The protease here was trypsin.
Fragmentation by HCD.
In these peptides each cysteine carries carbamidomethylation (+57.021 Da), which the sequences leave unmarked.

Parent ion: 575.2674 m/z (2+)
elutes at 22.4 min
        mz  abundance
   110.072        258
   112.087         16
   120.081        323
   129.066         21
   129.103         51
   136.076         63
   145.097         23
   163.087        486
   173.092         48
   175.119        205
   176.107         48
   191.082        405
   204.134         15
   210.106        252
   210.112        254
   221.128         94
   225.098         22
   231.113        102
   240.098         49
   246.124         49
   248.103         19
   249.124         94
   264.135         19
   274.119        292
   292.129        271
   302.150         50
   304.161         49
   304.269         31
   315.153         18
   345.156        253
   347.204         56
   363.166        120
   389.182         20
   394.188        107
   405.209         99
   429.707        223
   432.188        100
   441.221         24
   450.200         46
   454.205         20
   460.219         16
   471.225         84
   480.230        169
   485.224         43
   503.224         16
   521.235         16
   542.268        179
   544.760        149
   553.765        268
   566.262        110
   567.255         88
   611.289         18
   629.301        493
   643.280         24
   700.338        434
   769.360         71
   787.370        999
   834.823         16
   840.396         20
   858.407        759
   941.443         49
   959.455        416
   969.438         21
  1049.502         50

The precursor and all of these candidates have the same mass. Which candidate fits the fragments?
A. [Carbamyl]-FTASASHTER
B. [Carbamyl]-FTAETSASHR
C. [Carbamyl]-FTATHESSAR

A, i.e. [Carbamyl]-FTASASHTER.

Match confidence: 0.99
Explained peaks: y7 = 787.37, y8 = 858.41, y5 = 629.30, a1 = 163.09, y6 = 700.34, y9 = 959.46, b1 = 191.08, imm. F = 120.08, b2-H2O = 274.12, b2 = 292.13, imm. H = 110.07, b3-H2O = 345.16, y8^2+ = 429.71, y1 = 175.12, y4 = 542.27, y9^2+ = 480.23, b3 = 363.17, precursor-H2O^2+ = 566.26, y7^2+ = 394.19, b4-H2O = 432.19, y3 = 405.21, y9-H2O^2+ = 471.23, y7-H2O = 769.36, y9-H2O = 941.44, y2 = 304.16, int. TA = 173.09, b4 = 450.20, int. TA-CO = 145.10, int. SH = 225.10, y8-H2O = 840.40, a2 = 264.14, y5-H2O = 611.29, y5^2+ = 315.15, imm. R-NH3 = 112.09, b5 = 521.24, b5-H2O = 503.22